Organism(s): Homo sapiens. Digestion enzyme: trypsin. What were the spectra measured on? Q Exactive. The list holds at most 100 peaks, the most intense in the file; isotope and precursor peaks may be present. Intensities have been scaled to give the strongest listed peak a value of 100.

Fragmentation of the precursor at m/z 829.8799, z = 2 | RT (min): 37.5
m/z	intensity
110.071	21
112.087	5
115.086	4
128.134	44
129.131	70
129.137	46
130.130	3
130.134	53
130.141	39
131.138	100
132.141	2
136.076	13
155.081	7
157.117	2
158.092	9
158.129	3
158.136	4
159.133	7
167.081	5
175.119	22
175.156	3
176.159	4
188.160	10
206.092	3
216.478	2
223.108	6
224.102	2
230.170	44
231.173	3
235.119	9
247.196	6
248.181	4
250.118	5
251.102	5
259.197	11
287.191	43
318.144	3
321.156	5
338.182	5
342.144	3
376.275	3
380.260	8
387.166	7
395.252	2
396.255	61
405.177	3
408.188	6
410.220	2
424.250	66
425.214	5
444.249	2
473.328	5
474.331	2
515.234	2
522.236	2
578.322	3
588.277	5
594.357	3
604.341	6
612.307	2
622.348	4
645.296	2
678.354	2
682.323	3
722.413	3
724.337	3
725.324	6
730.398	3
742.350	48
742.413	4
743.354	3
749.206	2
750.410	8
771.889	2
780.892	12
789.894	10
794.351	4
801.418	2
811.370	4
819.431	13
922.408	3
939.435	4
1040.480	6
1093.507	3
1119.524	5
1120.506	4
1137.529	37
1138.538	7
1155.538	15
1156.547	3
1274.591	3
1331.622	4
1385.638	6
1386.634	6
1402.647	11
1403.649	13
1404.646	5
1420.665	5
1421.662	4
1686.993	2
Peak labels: y1 +R (175.119); y2 +Y (338.182); y3 +S (425.214); y4 +Y (588.277); y5 +G (645.296); y6 +P (742.350); b1 +[+229.1629]-G (287.191); b2 +H (424.250); b4 +PT (622.348); b5 +Q (750.410); y1-NH3 (158.092); y2-NH3 (321.156); y3-NH3 (408.188); y6-H2O (724.337); y6-NH3 (725.324); y7-H3PO4 (811.370); y8-H3PO4 (939.435); y9-H3PO4 (1040.480); y10-H3PO4 (1137.529); y11-H3PO4 (1274.591); b4-H2O (604.341); b6-H3PO4 (819.431); b6-H3PO4^2 (410.220); b10-H3PO4^2 (612.307); a1 (259.197); a2 (396.255); a4 (594.357); a5 (722.413); precursor-H3PO4^2 (780.892); internal PG (155.081); internal YS-CO (223.108); internal HP (235.119); internal YS (251.102); internal PGY (318.144); internal PGYS (405.177); imm. H (110.071); imm. R-NH3 (112.087); imm. Y (136.076); cleaved tag (230.170); tag reporter (128.134); tag reporter (129.131); tag reporter (129.137); tag reporter (130.130); tag reporter (130.134); tag reporter (130.141); tag reporter (131.138); tag reporter M+1 (132.141); cleaved tag M+1 (231.173); y6 M+1 (743.354); y10-H3PO4 M+1 (1138.538)
Best candidate: [+229.1629]-GHPTQS[+79.9663]PGYSYR
Estimated confidence: high, 99%
Runners-up: none found
Chemical formula: C67[13C]4H105N19[15N]O24P
Matched intensity: 80%
Source protein: Histone-lysine N-methyltransferase SETD5 (SETD5, Q9C0A6)
Residues: 1264-1275
Organism: Homo sapiens
Observed mass: 1657.745 Da
Order not fixed by the main ion series: P3-T4